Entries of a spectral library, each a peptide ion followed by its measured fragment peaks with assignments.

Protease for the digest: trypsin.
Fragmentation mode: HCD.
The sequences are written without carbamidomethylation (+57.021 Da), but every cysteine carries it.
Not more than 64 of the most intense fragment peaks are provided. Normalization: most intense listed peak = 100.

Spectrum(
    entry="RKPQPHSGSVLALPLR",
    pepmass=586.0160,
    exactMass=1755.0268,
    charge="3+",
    peak_list={110.0715: (5, "imm H"), 114.0916: 5, 129.1026: 7, 136.0757: 4, 159.1129: (100, "int(SV-CO)"), 171.1491: 4, 175.1189: (15, "y1+"), 183.1493: (10, "int(LP-CO)"), 187.1078: (23, "int(SV)"), 207.1240: (7, "int(PH-CO)"), 211.1442: (5, "int(LP)"), 214.7860: 6, 214.8015: 20, 214.8113: 6, 234.1453: 7, 235.1188: (16, "int(PH)"), 331.6587: 4, 344.1929: 5, 345.1766: 7, 350.2061: 4, 358.7192: 26, 362.2027: 9, 363.1991: 8, 368.2298: (15, "y3-NH3+"), 372.7168: (35, "b6++"), 385.2549: (14, "y3+"), 402.2343: 4, 407.2266: (5, "b7-H2O++"), 416.2311: (7, "b7++"), 444.7431: (5, "b8++"), 475.2886: 12, 479.2542: (12, "b9-H2O++"), 482.3203: (7, "a4+"), 488.2587: (13, "b9++"), 498.3384: (9, "y4+"), 510.3150: (23, "b4+"), 514.7901: 5, 523.7959: 13, 528.7880: (12, "b10-H2O++"), 537.7942: (13, "b10++"), 569.3774: (28, "y5+"), 580.0118: (15, "p-H2O+++"), 580.3458: (20, "p-NH3+++"), 594.3346: (8, "b11++"), 623.8648: (5, "y12++"), 629.8558: (9, "b12++"), 638.3512: 13, 662.3112: 18, 682.4604: (33, "y6+"), 684.3652: 5, 744.4257: (5, "b6+"), 781.5284: (11, "y7+"), 785.4211: 11, 840.4577: 5, 868.5621: (10, "y8+"), 872.4512: 10, 884.4821: 5, 925.5828: (30, "y9+"), 929.4709: 6, 968.4815: 4, 986.4938: 79, 994.6028: (6, "y10-H2O+"), 1012.6146: (51, "y10+"), 1149.6696: (5, "y11+")}
)
Reliability: confident, 99%

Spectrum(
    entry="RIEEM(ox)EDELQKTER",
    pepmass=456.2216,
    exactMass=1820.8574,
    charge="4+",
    peak_list={101.0715: (10, "imm Q"), 102.0555: (40, "imm E"), 110.0717: 19, 112.0762: 17, 129.1026: 100, 130.0867: 14, 147.1130: 34, 155.0817: 10, 157.1087: (14, "y1-H2O+"), 158.0928: (9, "y1-NH3+"), 166.0614: 16, 167.0819: 11, 175.1192: (68, "y1+"), 195.0770: 21, 213.0872: (15, "int(TE-H2O)"), 215.8363: 42, 217.0822: (13, "int(ED-CO)"), 226.1554: 19, 227.0666: (9, "int(ED-H2O)"), 231.0980: (11, "int(TE)"), 240.1342: 18, 241.0819: 11, 242.1501: (11, "int(LQ)"), 242.1978: (27, "a2+"), 243.1091: 12, 245.0774: (29, "int(ED)"), 259.0751: 9, 270.1929: (53, "b2+"), 279.6720: 10, 297.1563: 17, 304.1623: (21, "y2+"), 371.2409: (18, "a3+"), 376.7369: 10, 381.2257: (12, "b3-H2O+"), 387.7275: (10, "y6++"), 399.2355: (61, "b3+"), 404.7371: 17, 405.2102: (96, "y3+"), 428.1960: 10, 430.2677: 13, 443.2439: (10, "y7-H2O++"), 461.2837: 9, 486.2686: 11, 488.2464: 35, 500.2841: (28, "a4+"), 509.7613: (17, "y8++"), 510.2667: (32, "b4-H2O+"), 528.2784: (69, "b4+"), 533.3046: (69, "y4+"), 536.7891: 10, 558.3383: 10, 565.2781: (9, "y9-H2O++"), 565.7781: (10, "y9-H2O++ isotope"), 572.3510: 16, 574.2834: (11, "y9++"), 644.3395: (15, "y5-NH3+"), 655.4141: 12, 660.3391: 11, 661.3648: (45, "y5+"), 671.4225: 13, 752.4680: 18, 774.4467: (21, "y6+"), 808.4684: 19, 984.4249: (10, "b8-CH4SO+")}
)
Reliability: confident, 99%

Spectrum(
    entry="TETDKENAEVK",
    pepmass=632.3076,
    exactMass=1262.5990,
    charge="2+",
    peak_list={125.2802: 13, 129.1027: (71, "y1-H2O+"), 130.0865: (41, "y1-NH3+"), 147.1129: (81, "y1+"), 203.1029: (100, "a2+"), 231.0978: (83, "b2+"), 244.1281: (13, "int(DK)"), 246.1817: (76, "y2+"), 303.6565: 26, 341.5559: 14, 432.2145: 12, 517.2620: (50, "y9++"), 523.0636: 13, 530.0206: 13, 671.3329: (12, "y6-H2O+"), 689.3466: (42, "y6+"), 758.8018: 17, 758.8693: 17, 817.4417: (14, "y7+"), 874.3734: 12, 889.3860: (17, "b8+"), 932.4672: (34, "y8+"), 1018.4327: (13, "b9+"), 1033.5179: (54, "y9+")}
)
Reliability: confident, 99%

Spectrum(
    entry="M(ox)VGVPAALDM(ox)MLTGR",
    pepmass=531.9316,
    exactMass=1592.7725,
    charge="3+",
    peak_list={102.0556: 12, 110.0718: 34, 120.0814: 100, 129.1027: 37, 130.0657: 12, 133.0864: 15, 136.0760: 88, 141.1026: 12, 158.0927: (13, "y1-NH3+"), 159.0920: 53, 169.0974: 18, 173.1289: 15, 174.0554: 14, 175.1196: (77, "y1+"), 179.3021: 10, 181.0845: 14, 183.1130: (12, "b2-CH4SO+"), 185.1656: 11, 195.0992: 11, 199.1814: 18, 201.1239: 15, 213.0877: 15, 215.1394: 13, 219.1159: (37, "a2+"), 229.1188: 13, 232.1406: (15, "y2+"), 233.1292: 20, 240.1343: (40, "b3-CH4SO+"), 247.1114: (17, "b2+"), 255.1208: 12, 272.1720: 20, 288.2029: 13, 304.1329: (37, "b3+"), 322.1875: 44, 325.1622: 14, 333.1888: (56, "y3+"), 362.1630: 14, 375.2074: (19, "a4+"), 403.2016: (22, "b4+"), 411.2219: 12, 446.2731: (51, "y4+"), 450.2457: 16, 453.2596: 11, 485.2506: 13, 514.2460: 46, 527.2578: 12, 577.3140: (55, "y5+"), 636.3259: 19, 640.3440: 15, 642.3262: (22, "b7+"), 660.3492: (15, "y6-CH4SO+"), 724.3525: (11, "y6+"), 736.3937: 37, 749.4133: 17, 756.0119: 18, 756.0811: 17, 775.3801: (39, "y7-CH4SO+"), 839.3723: (21, "y7+")}
)
Reliability: confident, 98%

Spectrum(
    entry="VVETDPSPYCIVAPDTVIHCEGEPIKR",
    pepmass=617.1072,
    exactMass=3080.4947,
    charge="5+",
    peak_list={110.0715: (16, "imm H"), 120.0811: 16, 129.1023: 20, 133.0431: (17, "imm C(cam)"), 136.0757: (25, "imm Y"), 143.1180: 14, 157.1331: 12, 171.1492: (60, "a2+"), 173.1285: (20, "int(TV-CO)"), 175.1190: (32, "y1+"), 185.0920: (17, "int(PS)"), 185.1283: 27, 185.1649: (25, "int(IV-CO)"), 195.0766: 10, 199.1440: (35, "b2+"), 201.1232: (18, "int(TV)"), 213.0872: (24, "int(DP)"), 213.1597: (14, "int(IV)"), 217.1331: 25, 229.1182: (13, "int(VE)"), 233.1284: 17, 245.1289: 16, 246.1269: (49, "int(CI-CO)"), 274.1219: (16, "int(CI)"), 314.1343: (13, "int(TDP)"), 328.1656: 10, 328.1868: (11, "b3+"), 330.1448: 14, 346.1758: 15, 413.2039: (12, "int(PDTV)"), 421.1539: (28, "int(PYC)"), 443.1924: 12, 461.2026: 41, 482.2036: 10, 500.2126: 13, 513.3501: (35, "y4+"), 518.2244: 15, 534.2377: (14, "int(PYCI)"), 544.2609: (30, "b5+"), 544.9431: 13, 550.9469: (60, "y14+++"), 563.2771: (30, "y9++"), 574.6274: (10, "y15+++"), 589.2983: 14, 599.2812: 34, 607.2957: 29, 619.8196: (18, "y10++"), 631.3413: 10, 669.3555: (11, "y11++"), 699.4124: (21, "y6+"), 710.3337: (22, "b7-H2O+"), 719.8765: (36, "y12++"), 728.3461: (22, "b7+"), 777.3908: (40, "y13++"), 825.9167: (100, "y14++"), 828.4588: (12, "y7+"), 861.4341: (46, "y15++"), 879.4599: 17, 910.9691: (30, "y16++"), 950.4929: 21, 988.4852: (32, "y8+"), 1049.5645: 11, 1125.5461: (44, "y9+"), 1238.6287: (18, "y10+")}
)
Reliability: confident, 99%